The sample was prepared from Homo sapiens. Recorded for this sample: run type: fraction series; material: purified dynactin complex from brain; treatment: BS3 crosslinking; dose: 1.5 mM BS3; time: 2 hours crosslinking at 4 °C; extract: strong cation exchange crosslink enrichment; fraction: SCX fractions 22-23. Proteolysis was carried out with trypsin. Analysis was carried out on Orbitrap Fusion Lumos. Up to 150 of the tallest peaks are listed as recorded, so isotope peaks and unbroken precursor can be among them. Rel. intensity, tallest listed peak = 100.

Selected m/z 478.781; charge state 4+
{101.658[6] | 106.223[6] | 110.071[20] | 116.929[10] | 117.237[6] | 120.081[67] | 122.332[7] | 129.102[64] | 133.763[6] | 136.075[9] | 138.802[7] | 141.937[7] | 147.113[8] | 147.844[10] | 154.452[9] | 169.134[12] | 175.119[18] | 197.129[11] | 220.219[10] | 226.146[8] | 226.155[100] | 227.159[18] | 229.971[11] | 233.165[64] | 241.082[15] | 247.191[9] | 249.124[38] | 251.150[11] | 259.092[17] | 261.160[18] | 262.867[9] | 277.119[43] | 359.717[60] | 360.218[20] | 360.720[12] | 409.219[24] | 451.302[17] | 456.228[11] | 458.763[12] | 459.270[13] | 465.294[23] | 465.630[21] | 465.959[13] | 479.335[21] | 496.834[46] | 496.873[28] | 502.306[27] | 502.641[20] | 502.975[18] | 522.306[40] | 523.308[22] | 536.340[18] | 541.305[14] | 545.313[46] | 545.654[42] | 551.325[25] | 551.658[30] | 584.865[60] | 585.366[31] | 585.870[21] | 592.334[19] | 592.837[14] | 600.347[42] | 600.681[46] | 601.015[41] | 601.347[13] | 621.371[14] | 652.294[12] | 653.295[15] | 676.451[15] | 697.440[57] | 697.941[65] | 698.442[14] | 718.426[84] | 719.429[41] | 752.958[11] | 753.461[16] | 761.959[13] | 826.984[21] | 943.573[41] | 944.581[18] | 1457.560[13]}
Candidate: LFEEPKPKPKPVLFSR
Match probability: 0.99
Calculated monoisotopic mass: 1911.0982 Da
Intensity explained: 68%
Backbone bonds with an ion: 12 of 15
Protein's organism: Homo sapiens
Order taken from the database: P5-K6, P9-K10, F14-S15
Peak assignments:
mz,ion
226.155,internal-PK
718.426,y6
120.081,immonium F
697.941,y12++ 13C
233.165,a2
359.717,y6++
584.865,y10++
697.440,y12++
600.681,y15+++ 13C
277.119,internal-FE
600.347,y15+++
719.429,y6 13C
601.015,y15+++ 13C2
943.573,y8
522.306,y4
249.124,internal-FE-CO
585.366,y10++ 13C
551.658,y14+++ 13C
551.325,y14+++
409.219,y3
465.294,y12+++
523.308,y4 13C
465.630,y12+++ 13C
585.870,y10++ 13C2
360.218,y6++ 13C
944.581,y8 13C
175.119,y1
536.340,y9++
227.159,internal-PK 13C
261.160,b2
451.302,internal-PKPK
259.092,internal-EE
753.461,y13-H2O++ 13C
676.451,internal-PKPKPK
241.082,internal-EE-H2O
698.442,y12++ 13C2
621.371,y5
601.347,y15+++ 13C3
761.959,y13++
360.720,y6++ 13C2
169.134,internal-PV-CO
752.958,y13-H2O++
197.129,internal-PV